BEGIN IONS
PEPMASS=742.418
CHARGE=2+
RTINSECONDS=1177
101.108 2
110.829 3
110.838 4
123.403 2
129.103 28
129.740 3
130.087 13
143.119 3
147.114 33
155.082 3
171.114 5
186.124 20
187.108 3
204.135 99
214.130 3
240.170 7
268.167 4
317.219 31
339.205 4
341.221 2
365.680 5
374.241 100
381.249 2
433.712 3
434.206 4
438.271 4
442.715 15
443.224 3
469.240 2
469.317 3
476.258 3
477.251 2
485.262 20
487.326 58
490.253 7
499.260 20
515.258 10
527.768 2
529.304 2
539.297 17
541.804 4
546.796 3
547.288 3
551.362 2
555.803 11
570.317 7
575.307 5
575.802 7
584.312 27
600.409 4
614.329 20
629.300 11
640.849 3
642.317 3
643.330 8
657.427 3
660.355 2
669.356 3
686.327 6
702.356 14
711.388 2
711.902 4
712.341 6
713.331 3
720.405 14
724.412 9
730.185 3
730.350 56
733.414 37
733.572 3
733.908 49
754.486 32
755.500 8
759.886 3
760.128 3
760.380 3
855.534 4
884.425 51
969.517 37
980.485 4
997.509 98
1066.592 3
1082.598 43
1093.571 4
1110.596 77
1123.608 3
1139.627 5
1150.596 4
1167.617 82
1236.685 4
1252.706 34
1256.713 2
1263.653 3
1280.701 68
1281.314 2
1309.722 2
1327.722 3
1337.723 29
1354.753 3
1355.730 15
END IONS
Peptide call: RAGTENTPGIIGLGK
How sure: very high, 99%
Bonds covered: 11 of 14
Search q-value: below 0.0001
Protein: Cysteine desulfurase IscS (iscS, A0A1M6IDC8)
Precursor neutral mass: 1482.821 Da
Order not shown by the fragments: A2-E5
Peaks accounted for: 147.114 = y1 | 204.135 = y2 | 317.219 = y3 | 374.241 = y4 | 487.326 = y5 | 600.409 = y6 | 657.427 = y7 | 754.486 = y8 | 855.534 = y9 | 1327.722 = y14 | 515.258 = b5 | 629.300 = b6 | 730.350 = b7 | 365.680 = b7 2+ | 884.425 = b9 | 442.715 = b9 2+ | 997.509 = b10 | 499.260 = b10 2+ | 1110.596 = b11 | 555.803 = b11 2+ | 1167.617 = b12 | 584.312 = b12 2+ | 1280.701 = b13 | 640.849 = b13 2+ | 1337.723 = b14 | 129.103 = y1-H2O | 130.087 = y1-NH3 | 186.124 = y2-H2O | 187.108 = y2-NH3 | 1309.722 = y14-H2O | 712.341 = b7-H2O | 713.331 = b7-NH3 | 433.712 = b9-H2O 2+ | 434.206 = b9-NH3 2+ | 980.485 = b10-NH3 | 490.253 = b10-H2O 2+ | 1093.571 = b11-NH3 | 546.796 = b11-H2O 2+ | 547.288 = b11-NH3 2+ | 1150.596 = b12-NH3 | 575.307 = b12-H2O 2+ | 575.802 = b12-NH3 2+ | 660.355 = b14-H2O 2+ | 702.356 = a7 | 969.517 = a10 | 1082.598 = a11 | 1139.627 = a12 | 1252.706 = a13 | 733.414 = prec-H2O 2+ | 733.908 = prec-NH3 2+ | 143.119 = int GI-CO | 155.082 = int PG | 171.114 = int GI | 268.167 = int PGI | 341.221 = int GIIG | 381.249 = int PGII | 438.271 = int PGIIG | 101.108 = immonium K

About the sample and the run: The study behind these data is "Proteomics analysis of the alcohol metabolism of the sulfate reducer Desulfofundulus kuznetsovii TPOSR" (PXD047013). Species of origin: Desulfofundulus sp. TPOSR. Sample details: strain: TPOSR (DSM 110707); genome: GCF_011393055.1; material: cells; treatment: lactate (20 mM) as electron donor; time: mid-exponential phase. The peptides come from proteins digested with trypsin. Instrument: Orbitrap Exploris 480 (fragmentation by HCD).